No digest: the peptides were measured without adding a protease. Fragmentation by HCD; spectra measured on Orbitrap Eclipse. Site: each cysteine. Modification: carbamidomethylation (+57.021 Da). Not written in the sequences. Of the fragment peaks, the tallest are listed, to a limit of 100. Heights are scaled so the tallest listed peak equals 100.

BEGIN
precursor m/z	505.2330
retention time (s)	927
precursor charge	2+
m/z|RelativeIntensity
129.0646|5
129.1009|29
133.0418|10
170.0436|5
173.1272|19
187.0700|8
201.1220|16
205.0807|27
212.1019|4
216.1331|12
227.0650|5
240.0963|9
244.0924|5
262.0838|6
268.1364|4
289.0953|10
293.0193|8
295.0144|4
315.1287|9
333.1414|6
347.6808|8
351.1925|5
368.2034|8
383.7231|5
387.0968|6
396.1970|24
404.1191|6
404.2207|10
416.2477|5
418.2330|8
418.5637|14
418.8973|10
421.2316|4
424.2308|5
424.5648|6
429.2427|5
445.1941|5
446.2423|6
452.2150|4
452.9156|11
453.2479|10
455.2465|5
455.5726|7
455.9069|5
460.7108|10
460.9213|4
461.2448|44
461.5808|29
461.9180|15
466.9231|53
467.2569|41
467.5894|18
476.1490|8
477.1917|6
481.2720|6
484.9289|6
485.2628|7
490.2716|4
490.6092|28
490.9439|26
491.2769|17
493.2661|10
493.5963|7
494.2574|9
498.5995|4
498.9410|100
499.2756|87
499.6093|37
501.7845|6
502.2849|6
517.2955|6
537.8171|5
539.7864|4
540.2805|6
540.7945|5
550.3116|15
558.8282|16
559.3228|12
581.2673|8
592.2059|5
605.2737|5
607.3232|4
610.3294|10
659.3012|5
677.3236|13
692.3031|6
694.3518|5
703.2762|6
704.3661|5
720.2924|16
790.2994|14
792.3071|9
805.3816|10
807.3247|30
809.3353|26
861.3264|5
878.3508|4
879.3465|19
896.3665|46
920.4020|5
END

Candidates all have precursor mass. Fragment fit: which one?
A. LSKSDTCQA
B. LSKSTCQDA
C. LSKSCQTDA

LSKSTCQDA, option B. In terms of matched b and y ions, the counts are 6 for A, 11 for B and 8 for C.

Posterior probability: 0.99
Marked peaks: [(205.0807, "y2 +DA"), (333.1414, "y3 +Q"), (809.3353, "y7"), (896.3665, "y8 +S"), (201.1220, "b2 +LS"), (416.2477, "b4 +KS"), (517.2955, "b5 +T"), (677.3236, "b6 +C"), (805.3816, "b7 +Q"), (920.4020, "b8 +D"), (460.7108, "b8^2"), (187.0700, "y2-H2O"), (315.1287, "y3-H2O"), (792.3071, "y7-NH3"), (878.3508, "y8-H2O"), (879.3465, "y8-NH3"), (173.1272, "a2"), (133.0418, "imm. C(cam)")]